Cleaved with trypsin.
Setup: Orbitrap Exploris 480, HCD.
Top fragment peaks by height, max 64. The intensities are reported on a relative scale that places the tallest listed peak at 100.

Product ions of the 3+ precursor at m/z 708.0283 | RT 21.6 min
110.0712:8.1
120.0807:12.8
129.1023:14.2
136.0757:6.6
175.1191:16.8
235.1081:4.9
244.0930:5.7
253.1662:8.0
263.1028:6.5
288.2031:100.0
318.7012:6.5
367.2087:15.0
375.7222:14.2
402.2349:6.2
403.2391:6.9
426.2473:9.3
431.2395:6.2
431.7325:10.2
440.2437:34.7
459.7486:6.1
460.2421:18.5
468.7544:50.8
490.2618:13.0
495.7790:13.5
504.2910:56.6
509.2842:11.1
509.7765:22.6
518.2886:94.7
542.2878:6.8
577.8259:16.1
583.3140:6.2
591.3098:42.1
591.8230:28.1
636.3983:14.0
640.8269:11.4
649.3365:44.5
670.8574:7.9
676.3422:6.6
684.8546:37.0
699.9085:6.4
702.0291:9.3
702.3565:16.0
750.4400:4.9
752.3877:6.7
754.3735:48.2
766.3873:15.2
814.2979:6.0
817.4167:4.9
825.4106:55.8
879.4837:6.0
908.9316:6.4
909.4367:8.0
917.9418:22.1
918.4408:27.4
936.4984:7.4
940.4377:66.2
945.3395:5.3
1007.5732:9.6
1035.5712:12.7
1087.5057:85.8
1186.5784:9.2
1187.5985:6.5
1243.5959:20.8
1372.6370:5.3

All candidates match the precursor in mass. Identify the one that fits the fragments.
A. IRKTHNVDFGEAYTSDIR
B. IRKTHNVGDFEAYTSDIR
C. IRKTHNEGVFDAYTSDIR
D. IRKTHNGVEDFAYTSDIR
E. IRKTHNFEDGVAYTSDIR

The peptide is IRKTHNEGVFDAYTSDIR (C). b and y ions that find a matching peak: 15 for A, 15 for B, 26 for C, 18 for D and 15 for E.

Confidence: 0.99
Interpreted peaks:
immonium H: 110.0712
immonium F: 120.0807
immonium Y: 136.0757
y1: 175.1191
internal-AY: 235.1081
internal-NE: 244.0930
b2-NH3: 253.1662
internal-FD: 263.1028
y2: 288.2031
b5++: 318.7012
b6-NH3++: 367.2087
b6++: 375.7222
b7-H2O++: 431.2395
b7-NH3++: 431.7325
b7++: 440.2437
b8-H2O++: 459.7486
b8-NH3++: 460.2421
b8++: 468.7544
y4: 490.2618
b9-H2O++: 509.2842
b9-NH3++: 509.7765
b9++: 518.2886
b10-NH3++: 583.3140
y5: 591.3098
b10++: 591.8230
b5: 636.3983
b11-NH3++: 640.8269
b11++: 649.3365
b12-NH3++: 676.3422
b12++: 684.8546
parent-H2O+++: 702.0291
parent-NH3+++: 702.3565
b6: 750.4400
y6: 754.3735
b13++: 766.3873
y7: 825.4106
b7: 879.4837
b16-H2O++: 908.9316
b16-H2O++ M+1: 909.4367
b16++: 917.9418
y16-NH3++: 918.4408
b8: 936.4984
y8: 940.4377
a9: 1007.5732
b9: 1035.5712
y9: 1087.5057
y10: 1186.5784
y11: 1243.5959
y12: 1372.6370